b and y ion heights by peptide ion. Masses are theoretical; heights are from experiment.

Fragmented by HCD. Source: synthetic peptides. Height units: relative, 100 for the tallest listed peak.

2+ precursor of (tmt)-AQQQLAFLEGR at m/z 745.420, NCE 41
175.12 46 y1
232.14 100 y2
301.21 63 b1
361.18 13 y3
429.27 56 b2
474.27 14 y4
557.32 49 b3
595.32 1 y10++
621.34 15 y5
685.38 91 b4
692.37 20 y6
798.47 43 b5
805.46 15 y7
869.50 53 b6
933.52 11 y8
1016.57 16 b7
1061.57 10 y9
1129.66 2 b8
1189.63 11 y10
1258.70 1 b9

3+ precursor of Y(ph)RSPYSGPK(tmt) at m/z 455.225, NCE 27
237.17 100 y2++
265.68 24 y3++
292.62 7 b4++
309.19 3 y4++
376.28 30 y1
417.66 8 b6++
446.17 6 b7++
473.33 63 y2
487.17 20 b3
530.35 25 y3
584.22 3 b4
617.38 26 y4
747.29 27 b5
834.32 8 b6
891.34 10 b7

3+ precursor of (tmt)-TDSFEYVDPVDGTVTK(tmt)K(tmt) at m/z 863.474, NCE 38
331.22 9 b1
367.27 3 y2++
376.28 23 y1
417.79 8 y3++
446.24 39 b2
467.33 7 y4++
517.85 5 y5++
533.28 17 b3
546.36 94 y6++
603.88 15 y7++
653.41 2 y8++
680.35 16 b4
701.94 100 y9++
733.53 7 y2
759.45 8 y10++
809.39 56 b5
834.58 17 y3
890.52 2 y12++
933.65 9 y4
955.04 1 y13++
972.45 30 b6
1034.70 2 y5
1071.52 12 b7
1072.09 2 y15++
1091.72 11 y6
1107.07 1 b16++
1186.55 50 b8
1206.75 10 y7
1305.81 2 y8
1382.67 1 b10
1402.87 8 y9
1497.69 4 b11
1517.89 2 y10

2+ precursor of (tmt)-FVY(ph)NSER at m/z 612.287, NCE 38
175.12 100 y1
304.16 15 y2
377.24 32 b1
476.31 27 b2
505.24 5 y4
719.34 13 b3
748.27 7 y5
833.38 21 b4
847.33 14 y6
920.41 9 b5
1049.45 24 b6

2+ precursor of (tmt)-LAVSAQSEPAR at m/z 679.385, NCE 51
175.12 100 y1
246.16 6 y2
343.21 64 y3
343.25 85 b1
414.29 89 b2
472.25 4 y4
513.36 42 b3
559.28 5 y5
600.39 41 b4
671.43 12 b5
687.34 1 y6
758.38 2 y7
799.49 5 b6
845.41 3 y8
886.52 1 b7
944.48 1 y9
1015.52 2 y10

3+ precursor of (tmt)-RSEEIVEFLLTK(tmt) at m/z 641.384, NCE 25
295.71 3 y3++
301.68 2 b3++
352.25 1 y4++
366.20 4 b4++
376.28 25 y1
422.74 4 b5++
425.78 2 y5++
472.27 12 b6++
477.32 63 y2
536.80 36 b7++
590.41 57 y3
610.33 58 b8++
666.87 100 b9++
703.49 16 y4
723.41 60 b10++
773.94 20 b11++
844.47 2 b5
850.56 9 y5
943.54 3 b6
979.60 4 y6
1072.58 6 b7
1219.65 5 b8
1332.74 3 b9

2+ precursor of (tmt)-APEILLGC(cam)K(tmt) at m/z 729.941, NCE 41
301.21 100 b1
376.28 35 y1
398.26 6 b2
527.30 80 b3
536.31 26 y2
593.33 85 y3
640.39 49 b4
706.41 49 y4
753.47 35 b5
819.50 29 y5
866.55 9 b6
923.58 4 b7
932.58 10 y6
1061.62 4 y7
1158.68 21 y8

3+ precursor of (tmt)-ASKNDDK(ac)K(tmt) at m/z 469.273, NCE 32
273.69 10 y2++
301.21 4 b1
315.69 11 b4++
373.21 25 b5++
376.28 100 y1
388.24 9 b2
430.72 29 b6++
445.74 3 y5++
515.77 5 b7++
516.33 17 b3
546.38 49 y2
553.31 3 y7++
630.38 7 b4
661.41 26 y3
745.40 6 b5
776.44 10 y4
860.43 8 b6

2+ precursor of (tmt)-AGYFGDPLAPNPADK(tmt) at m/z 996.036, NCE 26
301.21 5 b1
358.23 2 b2
376.28 40 y1
491.30 5 y2
521.29 8 b3
576.33 1 y9++
659.39 16 y4
668.36 8 b4
725.38 3 b5
773.44 1 y5
840.41 100 b6
870.49 41 y6
937.46 1 b7
941.53 12 y7
1050.55 10 b8
1121.58 27 b9
1151.66 65 y9
1266.69 2 y10
1323.71 4 y11
1332.68 5 b11
1470.78 2 y12
1500.77 1 b13
1615.80 9 b14
1690.86 1 y14

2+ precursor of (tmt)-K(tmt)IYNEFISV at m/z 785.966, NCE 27
205.12 4 y2
318.20 1 y3
489.31 2 b4++
553.83 17 b5++
587.43 2 b1
627.37 60 b6++
683.91 100 b7++
700.51 1 b2
727.43 35 b8++
863.58 1 b3
1106.66 2 b5
1253.73 3 b6
1366.81 1 b7